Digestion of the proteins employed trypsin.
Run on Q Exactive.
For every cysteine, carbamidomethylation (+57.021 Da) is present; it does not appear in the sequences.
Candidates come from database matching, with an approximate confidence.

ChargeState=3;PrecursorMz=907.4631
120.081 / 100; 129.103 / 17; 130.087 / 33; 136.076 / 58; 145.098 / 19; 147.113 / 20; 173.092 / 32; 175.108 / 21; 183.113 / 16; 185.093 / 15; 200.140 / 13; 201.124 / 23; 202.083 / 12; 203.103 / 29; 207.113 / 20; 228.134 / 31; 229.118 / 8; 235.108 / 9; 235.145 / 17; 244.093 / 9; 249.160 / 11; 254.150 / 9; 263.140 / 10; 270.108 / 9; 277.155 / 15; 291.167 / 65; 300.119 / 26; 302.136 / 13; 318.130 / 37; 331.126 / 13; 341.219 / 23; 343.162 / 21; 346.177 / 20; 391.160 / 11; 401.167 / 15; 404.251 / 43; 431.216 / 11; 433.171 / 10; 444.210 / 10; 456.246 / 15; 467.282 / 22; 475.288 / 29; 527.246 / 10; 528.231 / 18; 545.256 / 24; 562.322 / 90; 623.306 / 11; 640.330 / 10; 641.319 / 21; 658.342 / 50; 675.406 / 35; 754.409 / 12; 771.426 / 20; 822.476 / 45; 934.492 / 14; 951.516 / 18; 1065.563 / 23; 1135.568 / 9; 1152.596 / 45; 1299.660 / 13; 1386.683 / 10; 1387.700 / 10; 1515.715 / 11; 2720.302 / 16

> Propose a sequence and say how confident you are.
TTDLNIIYVTAESFSNEFISALGSK [0.99]

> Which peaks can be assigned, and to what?
- y1, 147.113
- y3, 291.167
- y4, 404.251
- y5, 475.288
- y6, 562.322
- y7, 675.406
- y8, 822.476
- y9, 951.516
- y10, 1065.563
- y11, 1152.596
- y12, 1299.660
- y13, 1386.683
- b2, 203.103
- b3, 318.130
- b4, 431.216
- b5, 545.256
- b6, 658.342
- b7, 771.426
- b8, 934.492
- y1-H2O, 129.103
- y1-NH3, 130.087
- y11-NH3, 1135.568
- b2-H2O, 185.093
- b3-H2O, 300.119
- b5-H2O, 527.246
- b5-NH3, 528.231
- b6-H2O, 640.330
- b6-NH3, 641.319
- a2, 175.108
- int TA-CO, 145.098
- int TA, 173.092
- int VT-H2O, 183.113
- int LN-CO, 200.140
- int VT, 201.124
- int SN, 202.083
- int SF-CO, 207.113
- int LN, 228.134
- int DL, 229.118
- int SF, 235.108
- int YV-CO, 235.145
- int NE, 244.093
- int IY-CO, 249.160
- int YV, 263.140
- int IY, 277.155
- int TAE, 302.136
- int SNE, 331.126
- int LNI, 341.219
- int DLN, 343.162
- int NEF, 391.160
- int TDLN, 444.210
- int DLNI, 456.246
- immonium F, 120.081
- immonium Y, 136.076

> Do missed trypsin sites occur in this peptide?
The peptide contains none.

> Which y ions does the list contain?
y1, y3, y4, y5, y6, y7, y8, y9, y10, y11, y12 and y13.